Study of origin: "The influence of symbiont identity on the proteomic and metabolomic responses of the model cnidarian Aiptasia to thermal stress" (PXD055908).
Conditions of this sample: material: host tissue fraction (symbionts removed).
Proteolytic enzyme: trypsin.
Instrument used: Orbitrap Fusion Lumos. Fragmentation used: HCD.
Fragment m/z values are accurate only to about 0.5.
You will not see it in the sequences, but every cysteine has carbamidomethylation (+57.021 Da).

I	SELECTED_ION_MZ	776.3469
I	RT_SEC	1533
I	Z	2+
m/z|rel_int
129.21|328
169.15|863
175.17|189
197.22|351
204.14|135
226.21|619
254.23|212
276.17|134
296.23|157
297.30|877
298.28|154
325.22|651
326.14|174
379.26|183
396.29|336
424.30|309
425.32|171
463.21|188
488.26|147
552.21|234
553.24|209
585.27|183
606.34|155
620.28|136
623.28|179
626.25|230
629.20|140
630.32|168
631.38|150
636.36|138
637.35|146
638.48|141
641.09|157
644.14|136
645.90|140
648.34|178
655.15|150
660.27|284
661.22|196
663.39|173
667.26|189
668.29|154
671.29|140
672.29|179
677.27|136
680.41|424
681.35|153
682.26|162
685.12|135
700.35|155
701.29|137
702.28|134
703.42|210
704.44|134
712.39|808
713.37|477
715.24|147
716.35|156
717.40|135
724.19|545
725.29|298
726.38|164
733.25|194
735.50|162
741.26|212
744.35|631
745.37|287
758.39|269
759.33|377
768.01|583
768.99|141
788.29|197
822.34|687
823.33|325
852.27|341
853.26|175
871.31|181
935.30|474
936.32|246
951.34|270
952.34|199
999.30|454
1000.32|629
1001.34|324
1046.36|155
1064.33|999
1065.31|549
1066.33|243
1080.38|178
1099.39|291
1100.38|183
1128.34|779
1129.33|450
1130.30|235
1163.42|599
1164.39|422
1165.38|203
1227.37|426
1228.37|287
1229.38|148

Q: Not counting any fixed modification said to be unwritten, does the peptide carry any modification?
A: Yes, the peptide has oxidation on M7 and oxidation on M12.

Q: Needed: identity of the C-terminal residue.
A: Arginine, i.e. R.

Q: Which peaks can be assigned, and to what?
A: 175.17: y1; 276.17: y2; 325.22: b4; 424.30: b5; 552.21: y4; 553.24: b6; 667.26: y5; 672.29: a7; 682.26: b7-H2O; 700.35: b7; 712.39: y12^2; 724.19: y6; 725.29: y6 iso1; 852.27: y7; 853.26: y7 iso1; 999.30: y8; 1000.32: b10; 1001.34: b10 iso1; 1128.34: y9; 1227.37: y10; 1228.37: y10 iso1

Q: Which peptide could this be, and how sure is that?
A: {"AGPVVEM(+15.99)QGDEM(+15.99)TR": "near certain, 99%"}

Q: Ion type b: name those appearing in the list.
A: b4, b5, b6, b7 and b10.

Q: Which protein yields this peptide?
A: Isocitrate dehydrogenase [NADP] (A0A913XRP4), residues 6 to 19.

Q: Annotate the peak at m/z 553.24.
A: Peak m/z 553.24 -> b6: the first 6 residues (AGPVVE), charge 1+.